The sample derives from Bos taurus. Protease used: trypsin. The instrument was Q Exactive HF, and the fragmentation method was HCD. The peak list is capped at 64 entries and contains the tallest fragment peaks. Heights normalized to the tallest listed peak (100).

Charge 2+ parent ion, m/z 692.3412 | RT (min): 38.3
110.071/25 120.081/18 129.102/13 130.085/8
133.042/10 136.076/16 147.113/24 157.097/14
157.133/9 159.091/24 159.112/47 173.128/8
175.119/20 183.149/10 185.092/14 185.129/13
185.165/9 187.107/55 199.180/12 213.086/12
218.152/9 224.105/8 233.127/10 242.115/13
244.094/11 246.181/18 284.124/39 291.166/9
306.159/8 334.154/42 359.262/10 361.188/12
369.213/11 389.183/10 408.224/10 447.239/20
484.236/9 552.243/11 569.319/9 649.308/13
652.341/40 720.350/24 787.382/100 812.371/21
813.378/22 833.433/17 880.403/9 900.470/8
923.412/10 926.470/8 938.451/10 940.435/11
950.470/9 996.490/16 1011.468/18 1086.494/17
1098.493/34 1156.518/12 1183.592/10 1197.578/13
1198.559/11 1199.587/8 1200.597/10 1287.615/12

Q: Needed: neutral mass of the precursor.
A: Result 1382.668 Da; calc: (m/z − 1.00728) × 2.

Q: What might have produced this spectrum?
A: SVVSAQC(+57.02)PFGGFK
Conf.: 0.99

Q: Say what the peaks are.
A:
mz,ion
187.107,b2
159.112,a2
652.341,y6
1098.493,y10
147.113,y1
813.378,y7 M+1
812.371,y7
1011.468,y9
120.081,immonium F
1197.578,y11
129.102,y1-18
940.435,y8
923.412,y8-17
133.042,immonium C(cam)
408.224,y4
130.085,y1-17

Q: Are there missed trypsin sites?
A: Missed sites: 0.

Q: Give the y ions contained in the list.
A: y1, y4, y6, y7, y8, y9, y10 and y11.

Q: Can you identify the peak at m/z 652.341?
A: The peak at m/z 652.341 comes from y6, that is, the last 6 residues (PFGGFK), charge 1+.

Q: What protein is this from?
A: Aldehyde dehydrogenase 1A1 (ALDH1A1, P48644), residues 458 to 470.